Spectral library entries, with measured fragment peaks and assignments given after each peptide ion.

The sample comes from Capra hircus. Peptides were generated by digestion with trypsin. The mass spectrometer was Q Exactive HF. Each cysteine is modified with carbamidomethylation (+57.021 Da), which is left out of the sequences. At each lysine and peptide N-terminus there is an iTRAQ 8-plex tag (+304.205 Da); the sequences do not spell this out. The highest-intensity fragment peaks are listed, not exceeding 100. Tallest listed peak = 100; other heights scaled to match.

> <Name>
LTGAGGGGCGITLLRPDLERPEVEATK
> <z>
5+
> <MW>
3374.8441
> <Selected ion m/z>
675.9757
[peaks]
101.071[18]
110.071[20]
127.050[9]
129.066[11]
133.043[26] [imm(C(cam))]
136.075[12]
141.093[13]
141.103[11]
143.104[17]
145.100[35]
147.109[27]
153.108[28]
159.076[12]
163.111[13]
172.071[12] [int GGG]
175.119[31]
184.072[9]
185.091[8]
187.145[8]
189.098[8]
201.182[86]
203.183[26]
205.191[9]
218.060[15]
219.192[66]
221.194[16]
223.200[8]
227.430[13]
251.169[21]
259.093[50]
279.678[35]
305.208[36] [tag ion]
324.203[15]
335.201[25]
352.713[19]
381.225[11]
384.735[22]
390.297[8] [a1]
417.293[10]
418.293[100] [b1]
420.254[53]
451.315[36] [y1]
476.800[25]
501.330[15] [b2-H2O]
512.315[9]
519.339[21] [b2]
530.279[8]
532.337[17]
547.299[26]
552.361[10] [y2]
558.352[12] [b3-H2O]
576.362[91] [b3]
617.356[7] [y8^2]
619.403[14] [a4]
644.376[13]
647.399[27] [b4]
660.385[18]
669.397[7]
691.065[9]
691.391[30]
704.418[14] [b5]
718.436[8]
724.414[57] [y16^3]
738.421[22] [y10^2]
761.441[15] [b6]
762.108[14] [y17^3]
762.786[8]
774.924[9]
775.443[15]
781.118[65] [y18^3]
804.474[16]
818.464[11] [b7]
834.459[17] [y19^3]
834.783[22]
835.133[12]
844.459[14] [y12^2]
853.462[15] [y20^3]
859.979[7]
866.514[9]
872.482[19] [y21^3]
875.488[11] [b8]
891.476[11] [y22^3]
905.517[19]
910.488[32] [y23^3]
934.521[15]
1019.083[11]
1019.560[9]
1026.550[7]
1046.564[66]
1077.604[17] [y7]
1100.119[9]
1132.580[24]
1133.599[13]
1156.111[11]
1171.624[7]
1190.661[17]
1204.620[8]
1208.669[48]
1213.118[11]
2885.795[9]
$$$$
Estimated probability: 99%

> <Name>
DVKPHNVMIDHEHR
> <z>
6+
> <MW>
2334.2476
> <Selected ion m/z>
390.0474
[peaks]
102.037[1]
102.080[2]
104.053[6] [imm(M)]
110.071[52] [imm(H)]
112.087[1] [imm(R-NH3)]
127.086[2]
129.102[2]
130.097[1]
138.066[1]
138.609[5]
139.087[2]
139.109[1]
141.093[3]
141.103[2]
143.105[1]
145.101[4]
147.109[5]
149.117[2]
152.607[5]
153.108[100]
155.093[2]
155.118[1]
158.093[1] [y1-NH3]
159.103[1]
162.103[2]
163.111[1]
165.078[1]
166.061[6]
169.097[3]
175.119[15] [y1]
186.124[8]
186.151[2]
187.108[10]
188.150[3]
190.152[4]
192.159[2]
201.182[11]
203.184[9]
205.191[4]
207.088[2]
207.124[7]
214.118[4]
217.137[2]
219.193[4]
221.104[1]
221.195[4]
223.201[2]
225.098[1]
235.084[2]
235.119[15]
249.098[2]
252.109[6]
252.145[2]
253.090[1]
256.678[2]
267.109[3]
280.156[1]
289.644[5] [y4^2]
295.152[2] [y2-NH3]
305.207[6]
312.179[14] [y2]
322.236[1]
323.219[2]
325.205[1]
333.167[2]
334.215[1]
345.161[1] [int NVM]
347.158[2] [y5^2]
349.162[4] [int PHN]
351.177[3] [int HNV]
382.135[1] [int DHE]
386.159[2]
388.280[2]
403.702[1] [y6^2]
420.236[20] [b1]
424.198[2] [y3-NH3]
429.872[1] [y10^3]
430.208[2] [y10^3 iso1]
441.218[6] [y3]
448.230[2] [int PHNV]
461.301[4]
469.220[3] [y7^2]
476.301[2] [b3^2]
482.215[2] [int HNVM]
498.280[1]
518.320[1]
519.308[1] [b2]
530.358[2]
561.257[1] [y4-NH3]
575.776[1] [y9^2]
578.280[14] [y4]
644.802[1]
647.397[1]
693.307[7] [y5]
710.326[1]
806.386[4] [y6]
937.428[5] [y7]
1036.488[2] [y8]
1037.511[1]
1150.546[2] [y9]
$$$$
Estimated probability: 99%